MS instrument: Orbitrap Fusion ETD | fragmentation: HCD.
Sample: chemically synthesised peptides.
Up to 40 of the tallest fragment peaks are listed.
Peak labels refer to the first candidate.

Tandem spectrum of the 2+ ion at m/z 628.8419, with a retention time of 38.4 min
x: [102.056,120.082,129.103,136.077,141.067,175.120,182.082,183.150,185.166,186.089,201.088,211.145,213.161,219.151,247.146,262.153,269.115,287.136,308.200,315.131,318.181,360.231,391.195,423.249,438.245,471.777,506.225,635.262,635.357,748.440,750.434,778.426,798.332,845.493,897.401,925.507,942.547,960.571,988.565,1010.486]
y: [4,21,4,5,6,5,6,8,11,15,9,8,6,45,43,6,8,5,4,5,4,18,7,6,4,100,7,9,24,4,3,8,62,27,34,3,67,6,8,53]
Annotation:
m/z 471.777: y8++
m/z 942.547: y8+
m/z 845.493: y7+
m/z 186.089: b3+
m/z 778.426: b8+
m/z 269.115: y2+
m/z 988.565: b10+
m/z 182.082: y1+
m/z 423.249: y7++
m/z 960.571: a10+
m/z 287.136: a4+
m/z 315.131: b4+
m/z 136.077: Imm-Y
m/z 438.245: b9++
m/z 308.200: internal PLP
m/z 102.056: Imm-E
m/z 750.434: a8+
Best candidate: GGAEPRPLPLSY
Conf.: 85%
Competing matches: GGAEPPRLPLSY 10%
The order of two neighbouring residues is in doubt.
Mods: none
Chemical formula: C57H89N15O17
Precursor error: +10.5 ppm
Intensity explained: 41%
Backbone bonds with an ion: 7 of 11